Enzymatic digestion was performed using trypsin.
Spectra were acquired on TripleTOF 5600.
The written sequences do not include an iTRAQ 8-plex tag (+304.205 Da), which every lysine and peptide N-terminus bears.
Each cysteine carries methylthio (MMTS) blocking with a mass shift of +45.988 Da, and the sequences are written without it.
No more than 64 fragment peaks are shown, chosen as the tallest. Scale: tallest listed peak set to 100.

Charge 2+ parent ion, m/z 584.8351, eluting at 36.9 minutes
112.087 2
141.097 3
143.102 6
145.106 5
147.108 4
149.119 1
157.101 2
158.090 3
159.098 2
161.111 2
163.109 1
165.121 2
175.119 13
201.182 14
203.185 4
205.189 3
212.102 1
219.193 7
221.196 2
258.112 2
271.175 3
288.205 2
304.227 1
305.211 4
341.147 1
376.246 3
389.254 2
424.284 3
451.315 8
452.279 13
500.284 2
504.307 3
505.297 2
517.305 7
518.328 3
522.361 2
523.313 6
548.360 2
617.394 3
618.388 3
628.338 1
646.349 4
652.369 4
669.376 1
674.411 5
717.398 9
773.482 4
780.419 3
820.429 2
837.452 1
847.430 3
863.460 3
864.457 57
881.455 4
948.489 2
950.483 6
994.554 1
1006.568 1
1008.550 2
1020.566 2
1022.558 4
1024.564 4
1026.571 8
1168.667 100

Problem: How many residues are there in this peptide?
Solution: It has 7 residues.

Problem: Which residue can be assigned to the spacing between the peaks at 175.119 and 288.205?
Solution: Gap of 113.086 observed, consistent with residue mass 113.084 for leucine or isoleucine (L/I).

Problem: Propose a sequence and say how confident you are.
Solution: FAEQTLR, 0.99

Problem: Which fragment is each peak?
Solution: R-NH3 immonium at 112.09, y1-NH3 at 158.09, y1 at 175.12, y2-NH3 at 271.18, y2 at 288.21, tag ion at 305.21, y3 at 389.25, a1 at 424.28, b1 at 452.28, y4-NH3 at 500.28, y4 at 517.31, b2 at 523.31, y5-H2O at 628.34, y5 at 646.35, b3 at 652.37, y6 at 717.40, b4 at 780.42, b5-H2O at 863.46, b5-NH3 at 864.46, b5 at 881.46, b6 at 994.55, prec at 1168.67

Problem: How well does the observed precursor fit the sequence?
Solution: Theoretical m/z 584.8350; mass error +0.1 ppm.